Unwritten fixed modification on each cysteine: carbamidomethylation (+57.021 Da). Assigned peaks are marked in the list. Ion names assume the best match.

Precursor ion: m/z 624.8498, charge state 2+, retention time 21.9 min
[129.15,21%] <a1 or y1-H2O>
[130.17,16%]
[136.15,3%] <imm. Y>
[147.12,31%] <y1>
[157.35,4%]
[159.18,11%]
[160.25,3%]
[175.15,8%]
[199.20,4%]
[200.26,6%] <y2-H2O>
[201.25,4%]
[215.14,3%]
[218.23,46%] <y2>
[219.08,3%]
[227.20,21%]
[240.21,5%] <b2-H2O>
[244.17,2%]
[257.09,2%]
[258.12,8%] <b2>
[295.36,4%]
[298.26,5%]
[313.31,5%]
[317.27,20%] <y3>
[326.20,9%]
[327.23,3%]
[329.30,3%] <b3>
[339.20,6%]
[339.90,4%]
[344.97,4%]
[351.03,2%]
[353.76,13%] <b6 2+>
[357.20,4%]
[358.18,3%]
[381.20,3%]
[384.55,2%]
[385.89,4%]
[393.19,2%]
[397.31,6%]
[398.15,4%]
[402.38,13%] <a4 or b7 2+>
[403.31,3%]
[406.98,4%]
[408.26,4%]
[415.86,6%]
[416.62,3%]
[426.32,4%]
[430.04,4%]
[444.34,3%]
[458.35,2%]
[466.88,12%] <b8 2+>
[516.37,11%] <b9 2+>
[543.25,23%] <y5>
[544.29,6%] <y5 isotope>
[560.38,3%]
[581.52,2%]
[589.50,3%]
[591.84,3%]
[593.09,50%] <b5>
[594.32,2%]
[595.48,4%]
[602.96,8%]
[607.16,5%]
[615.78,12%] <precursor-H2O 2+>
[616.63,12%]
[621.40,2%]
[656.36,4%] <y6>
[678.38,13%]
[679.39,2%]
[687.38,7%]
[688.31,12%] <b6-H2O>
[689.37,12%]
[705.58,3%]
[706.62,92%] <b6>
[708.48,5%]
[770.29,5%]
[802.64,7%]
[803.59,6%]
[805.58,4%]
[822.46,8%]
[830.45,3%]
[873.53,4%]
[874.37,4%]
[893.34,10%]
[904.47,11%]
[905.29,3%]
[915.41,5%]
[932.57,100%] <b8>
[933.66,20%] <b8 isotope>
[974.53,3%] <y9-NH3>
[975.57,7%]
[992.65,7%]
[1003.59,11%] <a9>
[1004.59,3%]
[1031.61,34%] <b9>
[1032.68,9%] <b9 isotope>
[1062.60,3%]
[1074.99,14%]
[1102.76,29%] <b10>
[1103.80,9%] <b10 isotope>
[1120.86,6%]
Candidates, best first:
1. RTATYLPEVAK	99%
Mods: none
Formula: C56H93N15O17
Cleavages seen: 7 of 10

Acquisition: Organisms in this study: Homo sapiens and Human coronavirus OC43. Sample details: strain: HEK293; material: cells. Proteins were cut into peptides with trypsin. The instrument was Orbitrap Fusion Lumos, and the fragmentation method was HCD. Fragment masses are of low resolution, good to about 0.5 m/z.